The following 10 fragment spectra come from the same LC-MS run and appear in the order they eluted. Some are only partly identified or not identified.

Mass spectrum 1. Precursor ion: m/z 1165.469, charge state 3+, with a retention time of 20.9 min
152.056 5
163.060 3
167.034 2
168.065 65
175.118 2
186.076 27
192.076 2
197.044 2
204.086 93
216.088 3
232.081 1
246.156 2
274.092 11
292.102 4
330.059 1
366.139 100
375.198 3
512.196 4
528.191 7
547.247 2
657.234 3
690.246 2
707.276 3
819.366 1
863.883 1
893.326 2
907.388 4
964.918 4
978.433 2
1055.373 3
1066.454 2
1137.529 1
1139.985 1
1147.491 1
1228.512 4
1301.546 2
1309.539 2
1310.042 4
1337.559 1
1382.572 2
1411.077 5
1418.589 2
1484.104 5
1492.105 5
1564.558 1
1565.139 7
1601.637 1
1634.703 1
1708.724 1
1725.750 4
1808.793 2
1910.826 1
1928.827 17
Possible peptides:
#1 LTSC(cam)ATNASIC(cam)GDEAR plus an N-glycan near 1769 Da; its composition is open | 0.90
Marked peaks:
152.056 5 none
163.060 3 none
167.034 2 none
168.065 65 HexNAc-2H2O oxonium
175.118 2 y(1)
186.076 27 HexNAc-H2O oxonium
192.076 2 none
197.044 2 none
204.086 93 HexNAc oxonium
216.088 3 none
232.081 1 none
246.156 2 y(2)
274.092 11 none
292.102 4 none
330.059 1 none
366.139 100 HexHexNAc oxonium
375.198 3 y(3)
512.196 4 HexHexNAcFuc oxonium
528.191 7 Hex2HexNAc oxonium
547.247 2 y(5)
657.234 3 none
690.246 2 y(6)-NH3
707.276 3 y(6)
819.366 1 b(8)
863.883 1 none
893.326 2 none
907.388 4 y(8)
964.918 4 Y1++
978.433 2 y(9)
1055.373 3 none
1066.454 2 Y2++
1137.529 1 none
1139.985 1 none
1147.491 1 Y3++
1228.512 4 Y4++
1301.546 2 none
1309.539 2 Y5++
1310.042 4 Y5++ iso1
1337.559 1 none
1382.572 2 none
1411.077 5 none
1418.589 2 none
1484.104 5 none
1492.105 5 none
1564.558 1 none
1565.139 7 none
1601.637 1 none
1634.703 1 none
1708.724 1 none
1725.750 4 Y0
1808.793 2 none
1910.826 1 none
1928.827 17 Y1

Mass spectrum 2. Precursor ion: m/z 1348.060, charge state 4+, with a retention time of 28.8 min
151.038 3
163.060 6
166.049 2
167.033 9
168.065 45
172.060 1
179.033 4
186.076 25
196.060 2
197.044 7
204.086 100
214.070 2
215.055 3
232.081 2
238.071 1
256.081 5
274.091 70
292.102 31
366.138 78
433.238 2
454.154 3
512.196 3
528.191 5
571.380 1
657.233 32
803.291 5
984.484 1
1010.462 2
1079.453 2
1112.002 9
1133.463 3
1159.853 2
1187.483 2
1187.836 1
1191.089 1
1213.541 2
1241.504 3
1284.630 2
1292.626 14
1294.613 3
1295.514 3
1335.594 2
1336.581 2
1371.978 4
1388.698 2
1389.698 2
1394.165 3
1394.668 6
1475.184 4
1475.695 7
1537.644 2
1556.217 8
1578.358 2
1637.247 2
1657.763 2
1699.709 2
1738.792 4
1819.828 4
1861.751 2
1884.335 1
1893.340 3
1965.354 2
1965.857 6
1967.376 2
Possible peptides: none found

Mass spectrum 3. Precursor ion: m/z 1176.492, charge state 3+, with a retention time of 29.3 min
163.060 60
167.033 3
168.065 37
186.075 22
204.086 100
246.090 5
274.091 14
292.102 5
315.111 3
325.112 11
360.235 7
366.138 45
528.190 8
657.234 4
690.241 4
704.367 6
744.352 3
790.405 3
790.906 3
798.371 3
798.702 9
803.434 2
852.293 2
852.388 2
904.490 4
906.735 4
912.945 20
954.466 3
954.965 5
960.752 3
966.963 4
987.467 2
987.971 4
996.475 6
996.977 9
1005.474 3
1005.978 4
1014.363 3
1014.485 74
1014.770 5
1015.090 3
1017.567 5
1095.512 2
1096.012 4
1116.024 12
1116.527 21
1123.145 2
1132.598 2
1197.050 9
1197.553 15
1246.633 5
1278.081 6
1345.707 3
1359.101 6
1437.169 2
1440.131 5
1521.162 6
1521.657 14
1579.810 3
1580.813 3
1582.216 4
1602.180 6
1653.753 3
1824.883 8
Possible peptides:
#1 NMSFVNDLTVTQDGRK plus an N-glycan near 1703 Da; its composition is open | 0.90
Marked peaks:
163.060 60 none
167.033 3 none
168.065 37 HexNAc-2H2O oxonium
186.075 22 HexNAc-H2O oxonium
204.086 100 HexNAc oxonium
246.090 5 b(2)
274.091 14 none
292.102 5 none
315.111 3 b(3)-H2O
325.112 11 none
360.235 7 y(3)
366.138 45 HexHexNAc oxonium
528.190 8 Hex2HexNAc oxonium
657.234 4 none
690.241 4 none
704.367 6 y(6)
744.352 3 Y2+++
790.405 3 y(14)++
790.906 3 y(14)++ iso1
798.371 3 Y3+++
798.702 9 none
803.434 2 y(7)
852.293 2 none
852.388 2 Y4+++
904.490 4 y(8)
906.735 4 none
912.945 20 Y0++
954.466 3 none
954.965 5 none
960.752 3 none
966.963 4 none
987.467 2 none
987.971 4 none
996.475 6 none
996.977 9 none
1005.474 3 none
1005.978 4 none
1014.363 3 none
1014.485 74 Y1++
1014.770 5 none
1015.090 3 none
1017.567 5 y(9)
1095.512 2 none
1096.012 4 none
1116.024 12 Y2++
1116.527 21 Y2++ iso1
1123.145 2 none
1132.598 2 y(10)
1197.050 9 Y3++
1197.553 15 Y3++ iso1
1246.633 5 y(11)
1278.081 6 Y4++
1345.707 3 y(12)
1359.101 6 Y5++
1437.169 2 none
1440.131 5 none
1521.162 6 none
1521.657 14 none
1579.810 3 y(14)
1580.813 3 y(14) iso1
1582.216 4 none
1602.180 6 none
1653.753 3 none
1824.883 8 Y0

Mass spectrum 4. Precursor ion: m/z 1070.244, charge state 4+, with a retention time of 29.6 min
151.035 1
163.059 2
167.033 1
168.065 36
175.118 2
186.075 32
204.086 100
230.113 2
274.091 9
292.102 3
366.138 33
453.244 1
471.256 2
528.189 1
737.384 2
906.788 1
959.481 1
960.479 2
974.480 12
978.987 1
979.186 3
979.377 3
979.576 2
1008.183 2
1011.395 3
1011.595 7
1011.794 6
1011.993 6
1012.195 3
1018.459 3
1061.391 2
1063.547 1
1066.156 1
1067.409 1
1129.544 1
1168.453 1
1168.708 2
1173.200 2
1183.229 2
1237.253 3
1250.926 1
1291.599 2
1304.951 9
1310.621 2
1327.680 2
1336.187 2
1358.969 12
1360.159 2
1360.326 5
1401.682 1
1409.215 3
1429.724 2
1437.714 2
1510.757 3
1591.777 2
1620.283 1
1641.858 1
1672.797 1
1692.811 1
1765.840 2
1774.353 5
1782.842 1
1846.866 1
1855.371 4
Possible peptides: not identified

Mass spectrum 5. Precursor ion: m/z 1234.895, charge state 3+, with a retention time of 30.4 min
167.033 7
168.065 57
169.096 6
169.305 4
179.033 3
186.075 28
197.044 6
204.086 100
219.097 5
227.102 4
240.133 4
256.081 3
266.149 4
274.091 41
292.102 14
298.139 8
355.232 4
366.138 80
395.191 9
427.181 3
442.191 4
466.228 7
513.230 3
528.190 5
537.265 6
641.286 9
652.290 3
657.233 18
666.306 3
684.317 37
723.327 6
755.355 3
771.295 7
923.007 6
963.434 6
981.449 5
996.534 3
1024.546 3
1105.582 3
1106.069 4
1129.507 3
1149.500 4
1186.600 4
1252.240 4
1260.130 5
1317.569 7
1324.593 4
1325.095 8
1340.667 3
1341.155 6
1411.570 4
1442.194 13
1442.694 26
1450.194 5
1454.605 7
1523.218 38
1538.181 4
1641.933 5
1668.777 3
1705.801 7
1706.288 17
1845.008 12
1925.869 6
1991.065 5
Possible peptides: no reliable match

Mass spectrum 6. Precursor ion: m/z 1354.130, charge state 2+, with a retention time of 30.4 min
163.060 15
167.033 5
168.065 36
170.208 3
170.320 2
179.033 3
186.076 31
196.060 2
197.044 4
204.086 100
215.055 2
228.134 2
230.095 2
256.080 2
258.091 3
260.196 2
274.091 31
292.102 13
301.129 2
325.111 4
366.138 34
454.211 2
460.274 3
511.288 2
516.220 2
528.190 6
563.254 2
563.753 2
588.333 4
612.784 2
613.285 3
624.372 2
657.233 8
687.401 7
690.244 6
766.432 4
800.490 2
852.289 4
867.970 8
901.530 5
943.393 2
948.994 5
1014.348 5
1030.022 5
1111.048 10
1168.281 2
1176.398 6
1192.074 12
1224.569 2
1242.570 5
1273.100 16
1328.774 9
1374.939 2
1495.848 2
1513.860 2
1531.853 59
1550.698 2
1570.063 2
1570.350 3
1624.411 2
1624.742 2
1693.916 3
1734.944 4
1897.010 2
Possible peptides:
#1 ISNLTIVQAEIK carrying about 1378 Da of N-glycan of unsettled composition | 0.90
Marked peaks:
163.060 15 none
167.033 5 none
168.065 36 HexNAc-2H2O oxonium
170.208 3 none
170.320 2 none
179.033 3 none
186.076 31 HexNAc-H2O oxonium
196.060 2 none
197.044 4 none
204.086 100 HexNAc oxonium
215.055 2 none
228.134 2 internal NL
230.095 2 none
256.080 2 none
258.091 3 none
260.196 2 y(2)
274.091 31 none
292.102 13 none
301.129 2 none
325.111 4 none
366.138 34 HexHexNAc oxonium
454.211 2 none
460.274 3 y(4)
511.288 2 b(5)-H2O
516.220 2 none
528.190 6 Hex2HexNAc oxonium
563.254 2 none
563.753 2 none
588.333 4 y(5)
612.784 2 none
613.285 3 none
624.372 2 b(6)-H2O
657.233 8 none
687.401 7 y(6)
690.244 6 none
766.432 4 Y1++
800.490 2 y(7)
852.289 4 none
867.970 8 Y2++
901.530 5 y(8)
943.393 2 none
948.994 5 Y3++
1014.348 5 none
1030.022 5 Y4++
1111.048 10 Y5++
1168.281 2 none
1176.398 6 none
1192.074 12 none
1224.569 2 none
1242.570 5 none
1273.100 16 none
1328.774 9 Y0
1374.939 2 none
1495.848 2 none
1513.860 2 none
1531.853 59 Y1
1550.698 2 none
1570.063 2 none
1570.350 3 none
1624.411 2 none
1624.742 2 none
1693.916 3 none
1734.944 4 Y2
1897.010 2 none

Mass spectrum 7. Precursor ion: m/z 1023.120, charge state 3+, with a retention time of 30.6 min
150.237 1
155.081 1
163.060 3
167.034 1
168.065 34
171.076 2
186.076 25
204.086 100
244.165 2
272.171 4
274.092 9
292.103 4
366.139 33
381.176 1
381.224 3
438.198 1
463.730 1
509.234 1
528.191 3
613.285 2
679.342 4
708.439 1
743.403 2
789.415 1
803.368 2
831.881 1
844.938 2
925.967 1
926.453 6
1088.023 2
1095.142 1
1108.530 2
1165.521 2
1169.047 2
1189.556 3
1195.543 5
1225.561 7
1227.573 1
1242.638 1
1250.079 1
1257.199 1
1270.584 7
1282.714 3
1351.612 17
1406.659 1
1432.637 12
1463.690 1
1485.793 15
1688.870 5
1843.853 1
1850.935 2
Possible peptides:
#1 AEFNITLIHPK plus an N-glycan near 1785 Da; its composition is open | 0.90
Marked peaks:
150.237 1 none
155.081 1 none
163.060 3 none
167.034 1 none
168.065 34 HexNAc-2H2O oxonium
171.076 2 none
186.076 25 HexNAc-H2O oxonium
204.086 100 HexNAc oxonium
244.165 2 y(2)
272.171 4 none
274.092 9 none
292.103 4 none
366.139 33 HexHexNAc oxonium
381.176 1 none
381.224 3 y(3)
438.198 1 none
463.730 1 none
509.234 1 none
528.191 3 Hex2HexNAc oxonium
613.285 2 none
679.342 4 none
708.439 1 y(6)
743.403 2 Y1++
789.415 1 b(7)
803.368 2 none
831.881 1 none
844.938 2 Y2++
925.967 1 Y3++
926.453 6 none
1088.023 2 Y5++
1095.142 1 none
1108.530 2 none
1165.521 2 none
1169.047 2 none
1189.556 3 none
1195.543 5 none
1225.561 7 none
1227.573 1 none
1242.638 1 none
1250.079 1 none
1257.199 1 none
1270.584 7 none
1282.714 3 Y0
1351.612 17 none
1406.659 1 none
1432.637 12 none
1463.690 1 none
1485.793 15 Y1
1688.870 5 Y2
1843.853 1 none
1850.935 2 Y3

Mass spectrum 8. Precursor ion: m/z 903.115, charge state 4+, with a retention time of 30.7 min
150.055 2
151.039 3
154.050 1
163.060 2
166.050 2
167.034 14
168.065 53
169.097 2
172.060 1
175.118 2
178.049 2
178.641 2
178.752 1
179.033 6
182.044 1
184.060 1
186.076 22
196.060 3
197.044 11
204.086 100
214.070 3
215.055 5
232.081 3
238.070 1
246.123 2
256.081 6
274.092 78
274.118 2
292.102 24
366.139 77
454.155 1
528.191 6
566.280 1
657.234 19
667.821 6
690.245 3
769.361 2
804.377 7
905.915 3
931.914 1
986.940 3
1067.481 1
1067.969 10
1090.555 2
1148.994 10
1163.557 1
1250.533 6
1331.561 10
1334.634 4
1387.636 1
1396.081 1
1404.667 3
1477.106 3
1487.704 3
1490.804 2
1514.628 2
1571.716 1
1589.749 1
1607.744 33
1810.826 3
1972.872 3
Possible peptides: no reliable match

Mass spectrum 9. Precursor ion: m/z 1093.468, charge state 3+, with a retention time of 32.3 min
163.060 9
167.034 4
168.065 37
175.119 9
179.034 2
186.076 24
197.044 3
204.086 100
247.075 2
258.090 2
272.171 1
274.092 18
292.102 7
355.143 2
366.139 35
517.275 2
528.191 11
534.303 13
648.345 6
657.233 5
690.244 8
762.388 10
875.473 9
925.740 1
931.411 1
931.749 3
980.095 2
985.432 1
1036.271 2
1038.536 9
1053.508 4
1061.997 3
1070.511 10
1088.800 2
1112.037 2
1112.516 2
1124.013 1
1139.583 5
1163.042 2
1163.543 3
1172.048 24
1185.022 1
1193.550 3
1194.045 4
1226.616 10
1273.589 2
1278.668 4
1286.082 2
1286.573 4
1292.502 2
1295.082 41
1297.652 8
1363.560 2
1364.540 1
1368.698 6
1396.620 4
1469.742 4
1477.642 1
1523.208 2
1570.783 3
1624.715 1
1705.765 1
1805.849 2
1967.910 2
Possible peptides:
#1 MDPPC(cam)TNTTAASTYLNNPYVR carrying about 892 Da of N-glycan of unsettled composition | 0.90
Marked peaks:
163.060 9 none
167.034 4 none
168.065 37 HexNAc-2H2O oxonium
175.119 9 y(1)
179.034 2 none
186.076 24 HexNAc-H2O oxonium
197.044 3 none
204.086 100 HexNAc oxonium
247.075 2 b(2)
258.090 2 internal PC(cam)
272.171 1 none
274.092 18 none
292.102 7 none
355.143 2 internal PPC(cam)
366.139 35 HexHexNAc oxonium
517.275 2 y(4)-NH3
528.191 11 Hex2HexNAc oxonium
534.303 13 y(4)
648.345 6 y(5)
657.233 5 none
690.244 8 none
762.388 10 y(6)
875.473 9 y(7)
925.740 1 none
931.411 1 Y2+++
931.749 3 Y2+++ iso1
980.095 2 none
985.432 1 Y3+++
1036.271 2 none
1038.536 9 y(8)
1053.508 4 none
1061.997 3 y(19)-NH3++
1070.511 10 y(19)++
1088.800 2 none
1112.037 2 none
1112.516 2 none
1124.013 1 none
1139.583 5 y(9)
1163.042 2 none
1163.543 3 none
1172.048 24 none
1185.022 1 none
1193.550 3 Y0++
1194.045 4 Y0++ iso1
1226.616 10 y(10)
1273.589 2 none
1278.668 4 none
1286.082 2 none
1286.573 4 none
1292.502 2 none
1295.082 41 Y1++
1297.652 8 y(11)
1363.560 2 none
1364.540 1 none
1368.698 6 y(12)
1396.620 4 Y2++
1469.742 4 y(13)
1477.642 1 Y3++
1523.208 2 none
1570.783 3 y(14)
1624.715 1 none
1705.765 1 none
1805.849 2 none
1967.910 2 none

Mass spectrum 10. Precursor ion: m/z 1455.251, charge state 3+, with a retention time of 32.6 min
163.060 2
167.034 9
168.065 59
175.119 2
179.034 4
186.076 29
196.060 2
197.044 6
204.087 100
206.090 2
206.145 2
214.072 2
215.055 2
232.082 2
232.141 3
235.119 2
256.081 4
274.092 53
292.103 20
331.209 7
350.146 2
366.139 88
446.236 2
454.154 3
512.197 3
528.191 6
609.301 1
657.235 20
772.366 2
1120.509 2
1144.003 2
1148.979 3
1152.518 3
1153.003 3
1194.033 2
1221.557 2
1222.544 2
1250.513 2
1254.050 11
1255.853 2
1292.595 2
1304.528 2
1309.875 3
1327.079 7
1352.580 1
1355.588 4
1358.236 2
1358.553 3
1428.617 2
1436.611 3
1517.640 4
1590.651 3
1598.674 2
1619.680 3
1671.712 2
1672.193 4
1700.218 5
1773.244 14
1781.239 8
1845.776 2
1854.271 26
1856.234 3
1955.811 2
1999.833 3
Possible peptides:
#1 LPHDC(cam)FQN(HexNAc4Hex5Fuc1NeuAc1)ATNSFYYDVGR | 0.90
Intensity explained: 76%
Marked peaks:
163.060 2 none
167.034 9 none
168.065 59 HexNAc-2H2O oxonium
175.119 2 y(1)
179.034 4 none
186.076 29 HexNAc-H2O oxonium
196.060 2 none
197.044 6 none
204.087 100 HexNAc oxonium
206.090 2 none
206.145 2 none
214.072 2 none
215.055 2 none
232.082 2 none
232.141 3 y(2)
235.119 2 internal PH
256.081 4 none
274.092 53 NeuAc-H2O oxonium
292.103 20 NeuAc oxonium
331.209 7 y(3)
350.146 2 internal PHD
366.139 88 HexHexNAc oxonium
446.236 2 y(4)
454.154 3 none
512.197 3 HexHexNAcFuc oxonium
528.191 6 Hex2HexNAc oxonium
609.301 1 y(5)
657.235 20 HexHexNAcNeuAc oxonium
772.366 2 y(6)
1120.509 2 y(9)
1144.003 2 none
1148.979 3 none
1152.518 3 Y0++
1153.003 3 none
1194.033 2 none
1221.557 2 y(10)
1222.544 2 none
1250.513 2 none
1254.050 11 Y1++
1255.853 2 none
1292.595 2 y(11)
1304.528 2 none
1309.875 3 none
1327.079 7 Y1+Fuc++
1352.580 1 none
1355.588 4 Y2++
1358.236 2 none
1358.553 3 none
1428.617 2 Y2+Fuc++
1436.611 3 Y3++
1517.640 4 none
1590.651 3 none
1598.674 2 Y5++
1619.680 3 none
1671.712 2 none
1672.193 4 none
1700.218 5 none
1773.244 14 none
1781.239 8 none
1845.776 2 none
1854.271 26 none
1856.234 3 none
1955.811 2 b(16)-H2O
1999.833 3 none

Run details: The proteins were cleaved with trypsin. Which fragmentation method? HCD.